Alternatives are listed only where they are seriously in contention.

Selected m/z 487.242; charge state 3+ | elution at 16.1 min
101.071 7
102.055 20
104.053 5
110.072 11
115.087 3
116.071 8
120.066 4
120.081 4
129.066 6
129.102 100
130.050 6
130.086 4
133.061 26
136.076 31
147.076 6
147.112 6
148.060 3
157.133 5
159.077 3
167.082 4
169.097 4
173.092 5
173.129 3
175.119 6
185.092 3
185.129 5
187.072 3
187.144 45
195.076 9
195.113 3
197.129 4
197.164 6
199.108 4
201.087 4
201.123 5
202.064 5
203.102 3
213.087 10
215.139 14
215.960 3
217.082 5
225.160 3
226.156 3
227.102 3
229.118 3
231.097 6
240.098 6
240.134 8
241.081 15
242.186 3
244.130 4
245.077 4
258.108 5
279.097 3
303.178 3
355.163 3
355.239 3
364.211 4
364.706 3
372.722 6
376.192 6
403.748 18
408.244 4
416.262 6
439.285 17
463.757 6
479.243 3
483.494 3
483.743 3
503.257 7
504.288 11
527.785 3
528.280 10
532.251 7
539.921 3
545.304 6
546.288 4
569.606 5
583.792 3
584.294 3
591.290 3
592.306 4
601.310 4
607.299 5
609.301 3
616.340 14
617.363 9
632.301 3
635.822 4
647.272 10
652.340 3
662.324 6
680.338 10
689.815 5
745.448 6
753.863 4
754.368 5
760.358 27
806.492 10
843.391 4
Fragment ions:
175.119: y1 +R
303.178: y2 +Q
416.262: y3 +L
545.304: y4 +E
616.340: y5 +A
372.722: y6++ +K
408.244: y7++ +A
601.310: y10++ +EQE
528.280: y4-NH3
364.211: y6-NH3++
463.757: y8-H2O++
527.785: y9-H2O++
592.306: y10-H2O++
241.081: b2-H2O
102.055: a1
231.097: a2
101.071: imm(Q)
Match: EEEQEAKAELQR [99%]
Formula: C59H98N18O25 | Bond coverage: 8 of 11

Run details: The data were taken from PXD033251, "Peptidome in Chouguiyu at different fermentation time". The material is from Siniperca chuatsi. Experimental condition: material: fermented fish (Chouguiyu); treatment: spontaneous fermentation; time: 8 days fermentation; extract: peptide extract (0.01 M HCl, ethanol deproteinised). Undigested sample; no protease applied. The spectra come from Q Exactive HF, and fragmentation was by HCD.